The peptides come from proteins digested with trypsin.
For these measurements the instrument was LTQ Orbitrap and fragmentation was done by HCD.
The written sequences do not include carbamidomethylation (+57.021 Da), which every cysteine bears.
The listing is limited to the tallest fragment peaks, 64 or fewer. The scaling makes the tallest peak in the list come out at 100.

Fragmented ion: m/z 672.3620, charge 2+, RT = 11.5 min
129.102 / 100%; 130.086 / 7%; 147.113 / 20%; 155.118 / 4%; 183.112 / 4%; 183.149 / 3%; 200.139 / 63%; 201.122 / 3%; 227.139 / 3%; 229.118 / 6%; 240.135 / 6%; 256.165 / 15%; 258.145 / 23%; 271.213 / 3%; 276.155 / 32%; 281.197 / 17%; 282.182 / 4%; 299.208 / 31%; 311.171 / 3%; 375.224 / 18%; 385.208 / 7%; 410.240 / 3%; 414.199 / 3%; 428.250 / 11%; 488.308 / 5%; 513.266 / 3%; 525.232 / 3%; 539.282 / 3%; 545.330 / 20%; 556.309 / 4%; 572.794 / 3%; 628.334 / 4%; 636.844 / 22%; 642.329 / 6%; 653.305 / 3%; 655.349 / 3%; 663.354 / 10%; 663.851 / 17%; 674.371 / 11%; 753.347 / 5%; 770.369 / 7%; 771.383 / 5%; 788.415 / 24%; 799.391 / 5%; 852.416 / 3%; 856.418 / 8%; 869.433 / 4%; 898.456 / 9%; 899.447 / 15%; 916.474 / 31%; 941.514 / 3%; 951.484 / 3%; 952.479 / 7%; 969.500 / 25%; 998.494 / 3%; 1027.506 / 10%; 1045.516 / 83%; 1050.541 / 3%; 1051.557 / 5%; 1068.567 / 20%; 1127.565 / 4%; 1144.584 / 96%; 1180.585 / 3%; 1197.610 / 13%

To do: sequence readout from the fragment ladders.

Precursor m/z 672.3620, charge 2+, neutral mass 1342.709 Da.

y ions, from the C-terminus, starting at water plus a proton (19.018):
y1 147.113: +128.095 = K
y2 276.155: +129.042 = E
y3 375.224: +99.069 = V
y4 488.308: +113.084 = L/I
y5 545.330: +57.022 = G
y6 674.371: +129.041 = E
y7 788.415: +114.044 = N
y8 916.474: +128.059 = Q
y9 1045.516: +129.042 = E
y10 1144.584: +99.068 = V
Difference between MH+ and the last y ion: 199.13 = a gap that fits A + K (order open)

b series (read from the N-terminus; start 1.007, a proton):
b2 200.139: +199.132 = a gap that fits A + K (order open)
b3 299.208: +99.069 = V
b4 428.250: +129.042 = E
b5 556.309: +128.059 = Q
b7 799.391: +243.082 = a gap that fits D + Q, or E + N, or G + W (order open)
b8 856.418: +57.027 = G
b9 969.500: +113.082 = L/I
b10 1068.567: +99.067 = V
b11 1197.610: +129.043 = E
Whole peptide (MH+, less water) minus the last b ion: 128.10 = K

That gives <gap 199.132>VEQNEGLVEK; these steps do not settle the rest. Any L could be I.

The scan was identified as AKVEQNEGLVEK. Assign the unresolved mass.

199.132 Da is AK, whose residues add up to 199.132.
Total: 1342.709 Da calculated, 1342.709 Da from the precursor.

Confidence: 0.99
Explained peaks:
129.102	y1-H2O
1144.584	y10
1045.516	y9
200.139	b2
276.155	y2
916.474	y8
299.208	b3
969.500	b9
788.415	y7
258.145	y2-H2O
636.844	y11^2
1068.567	b10
545.330	y5
147.113	y1
375.224	y3
663.851	precursor-NH3^2
281.197	b3-H2O
899.447	y8-NH3
1197.610	b11
428.250	b4
674.371	y6
663.354	precursor-H2O^2
1027.506	y9-H2O
898.456	y8-H2O
856.418	b8
130.086	y1-NH3
952.479	b9-NH3
229.118	int VE
488.308	y4
799.391	b7
771.383	y7-NH3
183.112	b2-NH3
282.182	b3-NH3
628.334	y11-NH3^2
1127.565	y10-NH3
556.309	b5
410.240	b4-H2O
1180.585	b11-NH3
414.199	int NEGL
572.794	y10^2
951.484	b9-H2O
271.213	a3
539.282	b5-NH3
201.122	int VE-CO